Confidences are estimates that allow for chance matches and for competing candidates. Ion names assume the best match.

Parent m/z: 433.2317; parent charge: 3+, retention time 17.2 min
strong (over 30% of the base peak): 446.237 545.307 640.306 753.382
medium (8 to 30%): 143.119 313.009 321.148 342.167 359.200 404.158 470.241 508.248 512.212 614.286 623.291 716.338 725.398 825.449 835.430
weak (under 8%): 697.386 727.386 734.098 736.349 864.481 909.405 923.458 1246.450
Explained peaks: y_3 359.200, y_4 446.237, b_10++ 470.241, b_6-H2O 508.248, y_5 545.307, b_7-NH3 623.291, b_7 640.306, b_8-NH3 736.349, b_8 753.382, b_9-NH3 835.430
Best candidate: KGPADGNLVSPSR (0.90)
Modifications: none
Formula: C54H92N18O19
Monoisotopic mass: 1296.6786 Da
Mass error: -4.1 ppm
Share of listed intensity explained: 72%
Backbone bonds with an ion: 4 of 12
From protein: Protein RCC2 homolog (LOC101511240, A0A1S2Y852)
Residues: 37-49

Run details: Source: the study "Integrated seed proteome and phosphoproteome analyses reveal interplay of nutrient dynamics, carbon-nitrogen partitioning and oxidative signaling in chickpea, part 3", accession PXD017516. Biological source: Cicer arietinum. The proteins had been digested by trypsin. The measurements were made on TripleTOF 6600.